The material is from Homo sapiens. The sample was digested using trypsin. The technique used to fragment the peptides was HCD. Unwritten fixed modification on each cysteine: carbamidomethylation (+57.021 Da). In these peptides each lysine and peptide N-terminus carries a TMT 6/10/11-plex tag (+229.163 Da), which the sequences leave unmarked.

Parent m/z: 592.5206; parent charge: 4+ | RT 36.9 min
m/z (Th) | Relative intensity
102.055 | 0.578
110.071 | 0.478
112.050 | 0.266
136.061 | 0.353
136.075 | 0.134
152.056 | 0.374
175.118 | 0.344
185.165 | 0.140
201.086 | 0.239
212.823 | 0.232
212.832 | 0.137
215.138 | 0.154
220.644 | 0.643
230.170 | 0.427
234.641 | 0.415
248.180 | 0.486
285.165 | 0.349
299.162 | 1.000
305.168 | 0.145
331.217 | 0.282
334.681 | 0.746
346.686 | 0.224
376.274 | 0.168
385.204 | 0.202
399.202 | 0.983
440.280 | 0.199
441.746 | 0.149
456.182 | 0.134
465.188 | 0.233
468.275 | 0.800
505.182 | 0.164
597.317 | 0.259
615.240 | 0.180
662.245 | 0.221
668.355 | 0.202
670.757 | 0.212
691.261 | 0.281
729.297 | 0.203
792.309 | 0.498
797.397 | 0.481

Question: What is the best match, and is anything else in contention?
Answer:
  THEAEIVEGENHTY[+79.9663]CIR (prob. 99%)

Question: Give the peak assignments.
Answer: 299.16: b3++; 399.20: b5++; 468.28: b2; 334.68: b4++; 102.06: imm. E; 792.31: y5; 797.40: b5; 110.07: imm. H; 230.17: intact tag; 234.64: b2++; 175.12: y1; 331.22: b1; 691.26: y4; 597.32: b3; 201.09: internal EA; 465.19: y6++; 670.76: y10-H2O++; 729.30: y11++; 668.36: b4; 440.28: a2; 615.24: y9++; 456.18: y6-H2O++; 136.08: imm. Y

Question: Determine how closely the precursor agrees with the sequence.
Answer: A theoretical m/z of 592.5214 puts the error at -1.4 ppm.

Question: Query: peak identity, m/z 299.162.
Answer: Assignment for m/z 299.162: b3++, i.e. the first 3 residues (THE), charge 2+.